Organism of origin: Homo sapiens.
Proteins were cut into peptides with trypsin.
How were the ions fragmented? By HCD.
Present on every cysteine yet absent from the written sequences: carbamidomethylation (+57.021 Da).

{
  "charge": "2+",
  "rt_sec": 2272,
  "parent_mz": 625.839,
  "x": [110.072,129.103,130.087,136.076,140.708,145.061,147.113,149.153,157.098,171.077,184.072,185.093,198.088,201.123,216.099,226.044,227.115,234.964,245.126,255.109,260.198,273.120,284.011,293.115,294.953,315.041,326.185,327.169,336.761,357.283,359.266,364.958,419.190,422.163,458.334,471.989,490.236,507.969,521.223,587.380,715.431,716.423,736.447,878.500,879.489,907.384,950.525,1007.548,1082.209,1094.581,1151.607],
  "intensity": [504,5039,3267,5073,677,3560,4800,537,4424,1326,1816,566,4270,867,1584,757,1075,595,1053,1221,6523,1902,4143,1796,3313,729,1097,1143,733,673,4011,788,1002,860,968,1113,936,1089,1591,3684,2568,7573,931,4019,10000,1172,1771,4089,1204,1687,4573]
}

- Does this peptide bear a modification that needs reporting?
  Yes. To report: deamidation on Q8.

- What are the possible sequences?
  VGSGAYEQ[+0.9840]VVIK (secure)

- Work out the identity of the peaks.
  147.113 y1 | 260.198 y2 | 359.266 y3 | 458.334 y4 | 587.380 y5 | 716.423 y6 | 879.489 y7 | 950.525 y8 | 1007.548 y9 | 1094.581 y10 | 1151.607 y11 | 157.098 b2 | 130.087 y1-NH3 | 129.103 a2 | 145.061 int GS | 198.088 int SGA-H2O | 216.099 int SGA | 273.120 int GSGA | 293.115 int YE | 521.223 int YEQ[+0.9840]V | 136.076 imm Y

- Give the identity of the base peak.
  The peak at m/z 879.489 is assigned to y7, which represents the last 7 residues (YEQVVIK), charge 1+.

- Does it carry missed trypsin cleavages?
  None were missed.

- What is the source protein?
  EEIG family member 2 (EEIG2, Q5T8I3), residues 348 to 359.

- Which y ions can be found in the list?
  y1, y2, y3, y4, y5, y6, y7, y8, y9, y10 and y11.